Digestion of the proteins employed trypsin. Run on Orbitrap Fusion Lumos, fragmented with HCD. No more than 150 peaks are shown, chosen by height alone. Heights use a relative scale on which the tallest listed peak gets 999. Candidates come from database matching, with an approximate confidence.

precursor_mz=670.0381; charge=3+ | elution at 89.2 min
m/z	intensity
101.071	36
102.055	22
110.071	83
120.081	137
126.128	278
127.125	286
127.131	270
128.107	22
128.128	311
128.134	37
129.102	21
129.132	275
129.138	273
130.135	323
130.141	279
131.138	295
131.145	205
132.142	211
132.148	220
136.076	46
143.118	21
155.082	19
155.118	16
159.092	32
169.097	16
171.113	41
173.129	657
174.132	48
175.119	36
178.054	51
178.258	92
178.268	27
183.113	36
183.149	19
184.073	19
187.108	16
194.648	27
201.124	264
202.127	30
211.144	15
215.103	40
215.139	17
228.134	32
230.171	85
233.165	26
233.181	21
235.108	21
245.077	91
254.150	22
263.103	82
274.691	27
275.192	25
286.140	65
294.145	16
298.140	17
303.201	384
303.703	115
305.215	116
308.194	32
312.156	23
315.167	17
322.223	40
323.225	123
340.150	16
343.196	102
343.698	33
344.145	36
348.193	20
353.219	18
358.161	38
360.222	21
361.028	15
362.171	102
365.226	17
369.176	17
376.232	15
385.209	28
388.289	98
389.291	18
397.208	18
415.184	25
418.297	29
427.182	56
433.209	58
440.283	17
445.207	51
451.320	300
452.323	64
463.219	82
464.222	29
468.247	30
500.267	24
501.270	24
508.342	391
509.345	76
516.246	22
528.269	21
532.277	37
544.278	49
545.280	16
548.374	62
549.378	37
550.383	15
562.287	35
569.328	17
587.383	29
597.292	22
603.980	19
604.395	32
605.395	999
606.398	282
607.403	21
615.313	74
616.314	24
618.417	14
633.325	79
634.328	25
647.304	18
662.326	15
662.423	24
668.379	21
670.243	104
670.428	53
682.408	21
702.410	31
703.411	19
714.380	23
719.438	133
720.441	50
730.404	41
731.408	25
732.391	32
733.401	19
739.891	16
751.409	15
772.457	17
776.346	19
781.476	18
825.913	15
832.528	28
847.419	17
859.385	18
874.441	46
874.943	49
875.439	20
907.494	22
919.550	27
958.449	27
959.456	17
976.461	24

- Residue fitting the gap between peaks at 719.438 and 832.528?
  The gap comes to 113.090. The residue that fits is leucine or isoleucine (L/I), residue mass 113.084.

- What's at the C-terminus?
  Lysine (K).

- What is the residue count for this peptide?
  The peptide has 16 residues.

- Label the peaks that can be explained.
  y1 +K(tmtpro) 451.320
y2 +G 508.342
y3 +P 605.395
y3²⁺ 303.201
y4 +N 719.438
y4²⁺ 360.222
y5 +L 832.528
y6 +S 919.550
b2 +TV 201.124
b3 +F 348.193
b4 +D 463.219
b5 +V 562.287
b6 +A 633.325
b7 +V 732.391
b8 +D 847.419
b9 +E 976.461
y3-H2O 587.383
y4-NH3 702.410
b2-H2O 183.113
b4-H2O 445.207
b5-H2O 544.278
b6-H2O 615.313
b7-H2O 714.380
b9-H2O 958.449
a2 173.129
int VA-CO 143.118
int PG 155.082
int VA 171.113
int DV-CO 187.108
int DV 215.103
int LN 228.134
int FD-CO 235.108
int DE 245.077
int FD 263.103
int DVA 286.140
int SLN 315.167
int DEL-H2O 340.150
int VDE 344.145
int DEL 358.161
int VFD 362.171
int DVAV 385.209
int AVDE 415.184
int FDVA 433.209
imm E 102.055
imm F 120.081
cleaved tag 305.215
reporter 126.128
reporter 127.125
reporter 127.131
reporter 128.128
reporter 128.134
reporter 129.132
reporter 129.138
reporter 130.135
reporter 130.141
reporter 131.138
reporter 131.145
reporter 132.142
reporter 132.148
a2 M+1 174.132
b2 M+1 202.127
y3²⁺ M+1 303.703
y1 M+1 452.323
b4 M+1 464.222
y2 M+1 509.345
b5-H2O M+1 545.280
y3 M+1 606.398
y3 M+2 607.403
b6-H2O M+1 616.314
b6 M+1 634.328
y4-NH3 M+1 703.411
y4 M+1 720.441
b7 M+1 733.401
b9-H2O M+1 959.456

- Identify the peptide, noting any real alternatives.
  - TVFDVAVDELSLNPGK(tmtpro) [99%]

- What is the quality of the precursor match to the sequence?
  The error is +3.8 ppm relative to the theoretical m/z of 670.0356.

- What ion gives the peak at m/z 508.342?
  You are looking at y2 at m/z 508.342, which corresponds to the last 2 residues (GK), charge 1+.

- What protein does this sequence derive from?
  Hexokinase-2 (Hk2, O08528), residues 723 to 738.

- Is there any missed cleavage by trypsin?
  None present.